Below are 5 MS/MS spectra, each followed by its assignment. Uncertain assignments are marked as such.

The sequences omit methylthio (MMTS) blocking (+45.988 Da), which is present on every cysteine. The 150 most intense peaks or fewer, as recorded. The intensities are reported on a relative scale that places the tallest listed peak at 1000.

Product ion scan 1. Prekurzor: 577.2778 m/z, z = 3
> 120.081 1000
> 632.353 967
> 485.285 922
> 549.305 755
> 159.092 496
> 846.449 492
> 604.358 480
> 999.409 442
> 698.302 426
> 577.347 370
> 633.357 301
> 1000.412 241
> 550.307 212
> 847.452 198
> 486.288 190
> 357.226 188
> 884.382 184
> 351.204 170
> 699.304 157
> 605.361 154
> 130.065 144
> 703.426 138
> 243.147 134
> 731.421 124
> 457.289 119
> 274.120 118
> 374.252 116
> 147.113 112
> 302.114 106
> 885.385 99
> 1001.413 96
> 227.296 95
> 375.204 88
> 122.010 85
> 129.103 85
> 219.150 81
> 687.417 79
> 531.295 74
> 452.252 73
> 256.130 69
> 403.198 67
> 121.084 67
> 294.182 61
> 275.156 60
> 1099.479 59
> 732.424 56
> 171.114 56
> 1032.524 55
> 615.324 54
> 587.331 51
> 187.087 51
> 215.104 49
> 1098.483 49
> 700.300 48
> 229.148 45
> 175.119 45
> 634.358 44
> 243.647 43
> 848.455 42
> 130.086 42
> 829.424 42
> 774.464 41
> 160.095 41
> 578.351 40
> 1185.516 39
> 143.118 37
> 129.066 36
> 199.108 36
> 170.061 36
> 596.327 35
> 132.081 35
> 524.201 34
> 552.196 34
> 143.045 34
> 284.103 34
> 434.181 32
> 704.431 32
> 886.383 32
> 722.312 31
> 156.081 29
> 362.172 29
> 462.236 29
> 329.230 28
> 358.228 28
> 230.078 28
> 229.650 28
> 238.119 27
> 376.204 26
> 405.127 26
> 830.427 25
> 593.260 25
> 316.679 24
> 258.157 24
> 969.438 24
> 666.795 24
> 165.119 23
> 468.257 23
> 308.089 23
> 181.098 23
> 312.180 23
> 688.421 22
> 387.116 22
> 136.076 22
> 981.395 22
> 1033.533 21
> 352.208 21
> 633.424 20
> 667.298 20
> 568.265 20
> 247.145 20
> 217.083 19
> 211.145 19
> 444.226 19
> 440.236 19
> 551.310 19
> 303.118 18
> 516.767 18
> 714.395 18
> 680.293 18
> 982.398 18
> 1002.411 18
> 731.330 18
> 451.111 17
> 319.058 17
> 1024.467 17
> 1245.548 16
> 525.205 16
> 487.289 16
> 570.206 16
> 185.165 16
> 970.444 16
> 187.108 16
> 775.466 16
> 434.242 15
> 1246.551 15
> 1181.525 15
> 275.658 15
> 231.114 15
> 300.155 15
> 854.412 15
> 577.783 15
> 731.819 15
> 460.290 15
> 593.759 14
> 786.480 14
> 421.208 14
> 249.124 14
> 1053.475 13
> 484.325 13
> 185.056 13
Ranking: {"RTVQFVDWCPTGFK": "99%"}
What each peak is:
mz,ion
120.081,imm(F)
121.084,imm(F) 13C
129.103,y1-H2O
130.086,y1-NH3
147.113,y1
159.092,imm(W)
160.095,imm(W) 13C
171.114,PT-CO internal
181.098,PT-H2O internal
187.108,VD-CO internal
199.108,PT internal
215.104,VD internal
219.150,FV-CO internal
238.119,PTG-H2O internal
243.147,b4++
243.647,b4++ 13C
247.145,FV internal
256.130,PTG internal
258.157,b2
274.120,DW-CO internal
275.156,y5++
275.658,y5++ 13C
294.182,y2
302.114,DW internal
303.118,DW internal 13C
316.679,b5++
329.230,a3
351.204,y3
352.208,y3 13C
357.226,b3
358.228,b3 13C
362.172,FVD internal
375.204,VQF internal
376.204,VQF internal 13C
403.198,PTGF internal
405.127,CPTG internal
434.181,y7-NH3++
434.242,y4-H2O
451.111,DWC internal
452.252,y4
457.289,a4
468.257,b4-NH3
485.285,b4
486.288,b4 13C
487.289,b4 13C2
516.767,b8++
531.295,y5-H2O
549.305,y5
550.307,y5 13C
551.310,y5 13C2
604.358,a5
605.361,a5 13C
615.324,b5-NH3
632.353,b5
633.357,b5 13C
634.358,b5 13C2
680.293,y6-H2O
698.302,y6
699.304,y6 13C
703.426,a6
704.431,a6 13C
714.395,b6-NH3
731.421,b6
732.424,b6 13C
829.424,b7-NH3
830.427,b7-NH3 13C
846.449,b7
847.452,b7 13C
848.455,b7 13C2
884.382,y7
885.385,y7 13C
886.383,y7 13C2
981.395,y8-H2O
982.398,y8-H2O 13C
999.409,y8
1000.412,y8 13C
1001.413,y8 13C2
1002.411,y8 13C3
1032.524,b8
1033.533,b8 13C
1098.483,y9
1099.479,y9 13C
1181.525,b9
1245.548,y10
1246.551,y10 13C

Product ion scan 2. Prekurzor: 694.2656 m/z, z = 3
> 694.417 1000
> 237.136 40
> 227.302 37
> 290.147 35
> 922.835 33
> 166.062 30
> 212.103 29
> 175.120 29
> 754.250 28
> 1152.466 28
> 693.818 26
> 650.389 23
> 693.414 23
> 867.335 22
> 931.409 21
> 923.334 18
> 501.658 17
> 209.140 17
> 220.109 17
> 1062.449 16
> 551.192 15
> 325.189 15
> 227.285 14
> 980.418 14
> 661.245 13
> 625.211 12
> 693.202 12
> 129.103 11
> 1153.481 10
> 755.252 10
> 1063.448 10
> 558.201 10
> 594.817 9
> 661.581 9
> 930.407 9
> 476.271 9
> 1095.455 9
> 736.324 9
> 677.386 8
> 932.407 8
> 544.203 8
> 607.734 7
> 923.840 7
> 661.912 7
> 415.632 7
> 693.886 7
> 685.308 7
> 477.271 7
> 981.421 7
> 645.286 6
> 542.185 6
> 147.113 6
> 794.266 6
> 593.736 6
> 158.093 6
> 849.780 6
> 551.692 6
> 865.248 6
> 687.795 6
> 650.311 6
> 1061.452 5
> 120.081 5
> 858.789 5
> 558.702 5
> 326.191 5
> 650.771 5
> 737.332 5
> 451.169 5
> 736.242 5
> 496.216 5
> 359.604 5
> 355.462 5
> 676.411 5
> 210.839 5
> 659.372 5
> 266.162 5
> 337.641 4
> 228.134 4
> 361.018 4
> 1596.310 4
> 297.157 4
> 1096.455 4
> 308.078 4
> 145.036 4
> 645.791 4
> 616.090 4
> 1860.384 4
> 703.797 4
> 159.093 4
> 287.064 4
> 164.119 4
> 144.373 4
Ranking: {"VHKECCHGDLLECADDR": "99%"}
What each peak is:
mz,ion
158.093,y1-NH3
175.120,y1
209.140,a2
237.136,b2
266.162,HK internal
287.064,CH internal
290.147,y2
542.185,b9-H2O++
544.203,HKEC internal
551.192,b9++
551.692,b9++ 13C
607.734,b10++
625.211,y5
661.245,y16+++
661.581,y16+++ 13C
661.912,y16+++ 13C2
736.242,y6-H2O
754.250,y6
755.252,y6 13C
794.266,y13++
849.780,y14-H2O++
858.789,y14++
867.335,y7
922.835,y15++
923.334,y15++ 13C
923.840,y15++ 13C2
980.418,y8
981.421,y8 13C
1095.455,y9
1096.455,y9 13C
1152.466,y10

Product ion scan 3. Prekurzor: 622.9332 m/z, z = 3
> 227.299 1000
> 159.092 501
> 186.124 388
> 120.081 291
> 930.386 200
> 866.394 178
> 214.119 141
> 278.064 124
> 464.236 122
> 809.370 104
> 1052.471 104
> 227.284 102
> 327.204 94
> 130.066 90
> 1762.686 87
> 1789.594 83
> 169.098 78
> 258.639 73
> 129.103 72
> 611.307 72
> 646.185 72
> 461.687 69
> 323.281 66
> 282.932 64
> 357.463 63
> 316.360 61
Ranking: {"NVLCQFWGM(ox)DFTTDK": "90%"}
What each peak is:
mz,ion
120.081,imm(F)
129.103,y1-H2O
159.092,imm(W)
186.124,a2
214.119,b2
278.064,CQ internal
327.204,b3
464.236,y4
611.307,y5
809.370,y7-CH4SO
866.394,y8-CH4SO
930.386,y8
1052.471,y9-CH4SO

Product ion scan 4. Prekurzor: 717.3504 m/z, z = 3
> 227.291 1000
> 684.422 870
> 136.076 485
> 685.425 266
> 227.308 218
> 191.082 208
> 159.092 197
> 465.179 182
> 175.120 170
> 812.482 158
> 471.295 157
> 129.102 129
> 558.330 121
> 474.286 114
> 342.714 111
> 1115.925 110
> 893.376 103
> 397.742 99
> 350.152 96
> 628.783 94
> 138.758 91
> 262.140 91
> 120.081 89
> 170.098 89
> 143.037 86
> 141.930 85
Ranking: {"YWDWELTNETQPIWLR": "90%"}
What each peak is:
mz,ion
136.076,imm(Y)
159.092,imm(W)
175.120,y1
342.714,y5++
350.152,b2
465.179,b3
474.286,y3
684.422,y5
685.425,y5 13C
812.482,y6

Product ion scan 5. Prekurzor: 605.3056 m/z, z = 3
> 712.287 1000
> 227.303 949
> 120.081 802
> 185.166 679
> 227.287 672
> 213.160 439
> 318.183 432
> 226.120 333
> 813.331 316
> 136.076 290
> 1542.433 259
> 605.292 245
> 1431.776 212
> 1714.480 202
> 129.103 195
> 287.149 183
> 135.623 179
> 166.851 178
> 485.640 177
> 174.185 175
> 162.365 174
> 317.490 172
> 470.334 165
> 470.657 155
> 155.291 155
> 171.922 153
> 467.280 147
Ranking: {"VILFGVPGAFTPTCSMK": "60%"}
What each peak is:
mz,ion
120.081,imm(F)
129.103,y1-H2O
185.166,a2
213.160,b2
226.120,PGA internal
318.183,LFG internal
712.287,y6
813.331,y7

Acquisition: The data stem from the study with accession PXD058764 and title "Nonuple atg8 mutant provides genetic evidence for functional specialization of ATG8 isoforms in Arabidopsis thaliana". Sample source (organism): Arabidopsis thaliana. Conditions of this sample: strain: Col-0; material: seedlings, 7-day-old; extract: streptavidin pull-down of biotinylated proteins, on-bead trypsin digest. enzyme=trypsin. Tandem mass spectra were obtained on Orbitrap Exploris 480 by means of HCD fragmentation.